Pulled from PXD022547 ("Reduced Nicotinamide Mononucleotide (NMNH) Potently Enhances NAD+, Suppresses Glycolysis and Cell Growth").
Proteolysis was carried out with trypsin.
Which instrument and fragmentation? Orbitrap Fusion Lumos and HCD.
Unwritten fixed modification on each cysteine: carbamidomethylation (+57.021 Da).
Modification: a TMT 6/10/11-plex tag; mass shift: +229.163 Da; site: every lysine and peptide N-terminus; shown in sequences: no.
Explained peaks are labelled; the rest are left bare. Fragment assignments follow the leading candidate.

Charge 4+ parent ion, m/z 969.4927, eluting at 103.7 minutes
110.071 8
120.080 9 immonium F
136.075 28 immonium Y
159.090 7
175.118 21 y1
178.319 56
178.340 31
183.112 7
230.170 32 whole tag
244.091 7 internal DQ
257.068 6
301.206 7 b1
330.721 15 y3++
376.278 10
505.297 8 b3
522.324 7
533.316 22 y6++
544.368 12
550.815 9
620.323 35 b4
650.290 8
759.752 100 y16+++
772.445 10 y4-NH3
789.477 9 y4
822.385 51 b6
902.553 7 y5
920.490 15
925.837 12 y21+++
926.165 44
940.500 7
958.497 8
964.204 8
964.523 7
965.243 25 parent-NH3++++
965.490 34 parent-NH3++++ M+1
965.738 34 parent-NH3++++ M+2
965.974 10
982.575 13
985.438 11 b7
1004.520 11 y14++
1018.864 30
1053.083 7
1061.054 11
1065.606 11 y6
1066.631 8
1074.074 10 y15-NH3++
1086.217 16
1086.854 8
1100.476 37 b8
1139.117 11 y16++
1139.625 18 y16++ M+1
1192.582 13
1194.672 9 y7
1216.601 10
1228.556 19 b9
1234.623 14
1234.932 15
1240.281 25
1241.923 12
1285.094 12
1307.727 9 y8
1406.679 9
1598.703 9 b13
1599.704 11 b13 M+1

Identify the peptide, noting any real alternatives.
- AGFDSDYDQALADIRENEQSLLEYLEKQR (prob. 0.99)

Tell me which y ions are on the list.
y1, y3, y4, y5, y6, y7, y8, y14, y16 and y21.